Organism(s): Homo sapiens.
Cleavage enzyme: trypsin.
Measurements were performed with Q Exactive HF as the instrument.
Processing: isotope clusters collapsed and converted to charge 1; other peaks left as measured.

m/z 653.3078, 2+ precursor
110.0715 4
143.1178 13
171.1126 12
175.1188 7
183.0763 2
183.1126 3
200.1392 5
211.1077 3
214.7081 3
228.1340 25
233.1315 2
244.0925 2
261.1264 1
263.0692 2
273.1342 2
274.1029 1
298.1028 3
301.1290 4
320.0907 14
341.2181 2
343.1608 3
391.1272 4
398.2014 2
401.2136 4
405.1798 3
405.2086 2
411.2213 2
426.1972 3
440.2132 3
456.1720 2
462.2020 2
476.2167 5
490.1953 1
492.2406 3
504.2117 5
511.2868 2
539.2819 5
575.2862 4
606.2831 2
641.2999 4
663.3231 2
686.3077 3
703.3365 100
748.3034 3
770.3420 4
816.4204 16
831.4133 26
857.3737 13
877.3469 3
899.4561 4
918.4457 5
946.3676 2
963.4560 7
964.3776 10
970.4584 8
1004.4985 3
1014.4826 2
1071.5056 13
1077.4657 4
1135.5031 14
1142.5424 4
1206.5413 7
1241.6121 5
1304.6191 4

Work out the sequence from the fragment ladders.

Precursor neutral mass is 1304.601 Da (m/z 653.3078, charge state 2+).

We read the y series from the C-terminus, starting from water plus a proton (19.018):
y1 175.1188: +156.1010 = R
y3 405.2086: +230.0898 = a gap that may be E + T, or M + V (this step gives no order)
y4 492.2406: +87.0320 = S
y5 606.2831: +114.0425 = N
y6 703.3365: +97.0534 = P
y7 816.4204: +113.0839 = L/I
y8 963.4560: +147.0356 = M(+15.99)
y10 1135.5031: +172.0471 = a gap that may be D + G (this step gives no order)
y11 1206.5413: +71.0382 = A
The gap from the last y ion to the whole peptide (MH+) is 99.07, which corresponds to V

From the N-terminus, the b series, with one proton (1.007) as its origin:
b2 171.1126: +170.1053 = a gap that may be A + V, or G + L/I (this step gives no order)
b3 228.1340: +57.0214 = G
b4 343.1608: +115.0268 = D
b5 490.1953: +147.0345 = M(+15.99)

The steps fix VAGDM[Oxidation]LPNS{230.0898}R, where a mass stands for residues that they leave open. I and L are not distinguished.

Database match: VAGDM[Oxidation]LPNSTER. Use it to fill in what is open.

230.0898: TE, 230.090 by calculation
Peptide mass: 1304.603 Da (calculated).

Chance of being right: 99%
What each peak is: 143.12 is a2, 171.11 is b2, 175.12 is y1, 200.14 is a3, 228.13 is b3, 233.13 is int(M[Oxidation]L-28), 244.09 is int(AGD), 261.13 is int(M[Oxidation]L), 263.07 is int(DM[Oxidation]), 320.09 is int(GDM[Oxidation]), 343.16 is b4, 391.13 is int(AGDM[Oxidation]), 405.21 is y3, 426.20 is b5-64, 462.20 is a5, 490.20 is b5, 492.24 is y4, 539.28 is b6-64, 606.28 is y5, 686.31 is y6-17, 703.34 is y6, 816.42 is y7, 899.46 is y8-64, 963.46 is y8, 1014.48 is y9-64, 1071.51 is y10-64, 1135.50 is y10, 1142.54 is y11-64, 1206.54 is y11